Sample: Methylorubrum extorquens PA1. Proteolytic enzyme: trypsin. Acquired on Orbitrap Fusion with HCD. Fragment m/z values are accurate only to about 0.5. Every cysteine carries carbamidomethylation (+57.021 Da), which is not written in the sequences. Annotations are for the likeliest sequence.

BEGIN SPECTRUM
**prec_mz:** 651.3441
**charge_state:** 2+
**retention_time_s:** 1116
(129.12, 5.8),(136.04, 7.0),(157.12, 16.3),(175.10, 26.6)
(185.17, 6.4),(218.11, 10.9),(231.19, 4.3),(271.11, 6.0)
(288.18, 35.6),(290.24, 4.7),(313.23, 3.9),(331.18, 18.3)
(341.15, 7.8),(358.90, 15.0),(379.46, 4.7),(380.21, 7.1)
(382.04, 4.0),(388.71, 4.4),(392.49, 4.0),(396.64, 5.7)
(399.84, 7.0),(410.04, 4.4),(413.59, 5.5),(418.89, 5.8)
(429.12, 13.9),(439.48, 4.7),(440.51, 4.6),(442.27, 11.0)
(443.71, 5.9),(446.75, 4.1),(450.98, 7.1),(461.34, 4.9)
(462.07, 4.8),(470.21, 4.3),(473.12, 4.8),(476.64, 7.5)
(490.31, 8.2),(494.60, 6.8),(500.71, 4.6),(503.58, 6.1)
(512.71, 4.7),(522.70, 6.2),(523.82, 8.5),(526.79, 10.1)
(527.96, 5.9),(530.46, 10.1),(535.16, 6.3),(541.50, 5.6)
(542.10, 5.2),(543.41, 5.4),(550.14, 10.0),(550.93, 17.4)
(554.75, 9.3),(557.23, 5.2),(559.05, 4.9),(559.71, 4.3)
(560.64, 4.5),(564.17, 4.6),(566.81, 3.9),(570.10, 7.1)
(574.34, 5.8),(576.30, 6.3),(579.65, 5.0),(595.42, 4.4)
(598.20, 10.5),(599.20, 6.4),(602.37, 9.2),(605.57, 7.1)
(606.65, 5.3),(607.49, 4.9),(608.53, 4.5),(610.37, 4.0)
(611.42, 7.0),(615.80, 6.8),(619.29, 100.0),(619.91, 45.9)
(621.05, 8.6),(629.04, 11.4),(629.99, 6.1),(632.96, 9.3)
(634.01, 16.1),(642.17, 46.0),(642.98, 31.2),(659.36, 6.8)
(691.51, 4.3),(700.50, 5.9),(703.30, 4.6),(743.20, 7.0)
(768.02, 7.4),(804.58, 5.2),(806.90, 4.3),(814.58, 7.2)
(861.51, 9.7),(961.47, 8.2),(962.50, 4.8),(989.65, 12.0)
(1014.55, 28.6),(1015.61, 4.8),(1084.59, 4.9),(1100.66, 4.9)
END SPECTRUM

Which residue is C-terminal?
R (arginine).

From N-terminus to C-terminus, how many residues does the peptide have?
It contains 11 residues.

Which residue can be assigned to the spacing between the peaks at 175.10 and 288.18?
Gap 113.08: leucine or isoleucine (L/I), residue mass 113.08.

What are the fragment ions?
157.12 [a2 or y1-H2O], 175.10 [y1], 185.17 [b2], 288.18 [y2], 313.23 [a3], 341.15 [b3], 442.27 [a4], 470.21 [b4], 602.37 [y5], 642.17 [precursor-H2O++], 700.50 [b6], 703.30 [y6], 961.47 [y8], 962.50 [y8 isotope], 1014.55 [b9], 1015.61 [b9 isotope]

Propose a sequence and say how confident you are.
ALREETQGELR - 0.99

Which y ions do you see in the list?
y1, y2, y5, y6 and y8.

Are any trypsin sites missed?
1 left uncut: after R3.

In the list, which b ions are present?
b2, b3, b4, b6 and b9.